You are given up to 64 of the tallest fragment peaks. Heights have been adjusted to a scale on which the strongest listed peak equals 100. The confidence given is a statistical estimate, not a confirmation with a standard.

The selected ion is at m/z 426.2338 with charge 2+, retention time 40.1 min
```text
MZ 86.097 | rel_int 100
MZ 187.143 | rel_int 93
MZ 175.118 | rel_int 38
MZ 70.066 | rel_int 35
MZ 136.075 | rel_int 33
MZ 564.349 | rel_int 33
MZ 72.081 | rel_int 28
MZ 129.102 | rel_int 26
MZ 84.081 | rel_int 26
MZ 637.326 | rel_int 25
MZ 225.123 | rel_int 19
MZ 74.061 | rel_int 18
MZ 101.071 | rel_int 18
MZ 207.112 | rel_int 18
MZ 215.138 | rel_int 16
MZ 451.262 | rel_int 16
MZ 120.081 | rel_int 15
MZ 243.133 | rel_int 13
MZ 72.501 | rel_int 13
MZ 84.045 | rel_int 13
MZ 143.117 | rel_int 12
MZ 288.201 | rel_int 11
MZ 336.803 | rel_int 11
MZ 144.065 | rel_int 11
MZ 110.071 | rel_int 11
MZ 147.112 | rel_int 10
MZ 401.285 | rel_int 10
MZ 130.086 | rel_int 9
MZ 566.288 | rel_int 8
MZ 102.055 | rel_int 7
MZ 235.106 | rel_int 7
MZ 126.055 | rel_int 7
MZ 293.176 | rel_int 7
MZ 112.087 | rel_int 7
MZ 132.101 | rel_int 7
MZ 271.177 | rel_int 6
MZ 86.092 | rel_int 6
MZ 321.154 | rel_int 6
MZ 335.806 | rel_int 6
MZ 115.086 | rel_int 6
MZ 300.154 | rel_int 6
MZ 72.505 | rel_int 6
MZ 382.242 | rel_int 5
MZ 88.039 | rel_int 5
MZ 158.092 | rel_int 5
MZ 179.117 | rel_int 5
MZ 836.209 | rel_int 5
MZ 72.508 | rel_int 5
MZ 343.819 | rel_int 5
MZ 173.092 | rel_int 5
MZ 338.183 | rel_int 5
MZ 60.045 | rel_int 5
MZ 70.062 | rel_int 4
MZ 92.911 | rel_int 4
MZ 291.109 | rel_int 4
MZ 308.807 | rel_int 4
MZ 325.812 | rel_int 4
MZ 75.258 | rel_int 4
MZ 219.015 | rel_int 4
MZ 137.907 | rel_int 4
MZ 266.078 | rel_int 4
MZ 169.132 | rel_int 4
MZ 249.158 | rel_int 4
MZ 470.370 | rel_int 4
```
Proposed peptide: TLADLYR
Chance of being right: 0.99
Precursor mass error: -2.1 ppm
Matched intensity: 44%
Cleavages seen: 5 of 6
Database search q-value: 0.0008
Protein: DNA ligase (ligA, A0A0K2GCN1)
Taxon: Nitrospira moscoviensis
Precursor neutral mass: 850.453 Da
Stretches of unproven order: T1-L2
Fragment assignments:
y1 175.118
y2 338.183
y3 451.262
y4 566.288
y5 637.326
b2 215.138
y1-NH3 158.092
y2-NH3 321.154
a1 74.061
a2 187.143
int(LAD) 300.154
imm L/I 86.097
imm D 88.039
imm R-NH3 112.087
imm Y 136.075

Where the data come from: The sample was sourced from Nitrospira moscoviensis. Recorded for this sample: run type: fraction series; strain: M-1; genome: NZ_CP011801.1; material: cells; medium: NOB mineral salts medium with nitrite; setting: membrane bioreactor, steady state; extract: soluble protein fraction, high pH reversed-phase fractionated; fraction: high pH fraction 3. Proteins were subjected to digestion with trypsin. These spectra were measured on Q Exactive.